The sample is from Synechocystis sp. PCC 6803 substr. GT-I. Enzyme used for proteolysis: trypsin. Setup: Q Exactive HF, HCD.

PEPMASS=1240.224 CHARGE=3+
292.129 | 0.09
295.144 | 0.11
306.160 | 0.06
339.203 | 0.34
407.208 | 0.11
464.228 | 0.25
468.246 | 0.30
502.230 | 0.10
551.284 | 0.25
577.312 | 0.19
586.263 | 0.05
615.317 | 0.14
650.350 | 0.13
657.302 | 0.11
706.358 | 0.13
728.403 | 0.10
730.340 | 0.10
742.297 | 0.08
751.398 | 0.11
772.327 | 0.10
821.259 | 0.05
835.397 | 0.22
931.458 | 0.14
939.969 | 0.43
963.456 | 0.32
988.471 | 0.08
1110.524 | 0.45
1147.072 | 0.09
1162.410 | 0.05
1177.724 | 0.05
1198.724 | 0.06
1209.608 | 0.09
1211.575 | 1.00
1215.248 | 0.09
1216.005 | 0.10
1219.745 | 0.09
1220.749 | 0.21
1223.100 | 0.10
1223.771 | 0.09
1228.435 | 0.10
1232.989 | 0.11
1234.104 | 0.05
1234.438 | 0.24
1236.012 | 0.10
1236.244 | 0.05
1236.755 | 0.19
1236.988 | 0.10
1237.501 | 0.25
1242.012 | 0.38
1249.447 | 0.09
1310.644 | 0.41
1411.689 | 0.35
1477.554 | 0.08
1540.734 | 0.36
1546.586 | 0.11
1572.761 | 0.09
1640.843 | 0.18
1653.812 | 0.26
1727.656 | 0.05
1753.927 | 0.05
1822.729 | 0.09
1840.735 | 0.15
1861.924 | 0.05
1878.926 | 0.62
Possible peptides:
- FFYQADC[Carbamidomethyl]DDSLDSYLPQLETVTFQEELGTMR [99%]
Mods: carbamidomethylation on C7
Chemical formula: C164H240N38O57S2
Monoisotopic mass: 3717.6491 Da
Matched intensity: 63%
Protein's organism: Synechocystis sp.
Precursor neutral mass: 3717.650 Da
Fragment assignments:
  292.13 int. YQ
  295.14 b2
  306.16 y2
  339.20 int. LPQ
  407.21 y3
  464.23 y4
  468.25 int. PQLE
  577.31 y5
  586.26 b4
  657.30 b5
  706.36 y6
  772.33 b6
  835.40 y7
  931.46 y16-NH3²⁺
  939.97 y16²⁺
  963.46 y8
  1110.52 y9
  1162.41 b9
  1211.58 y10
  1249.45 b10
  1310.64 y11
  1411.69 y12
  1477.55 b12
  1540.73 y13
  1546.59 b13-H2O
  1653.81 y14
  1727.66 b14
  1822.73 b15-H2O
  1840.74 b15
  1878.93 y16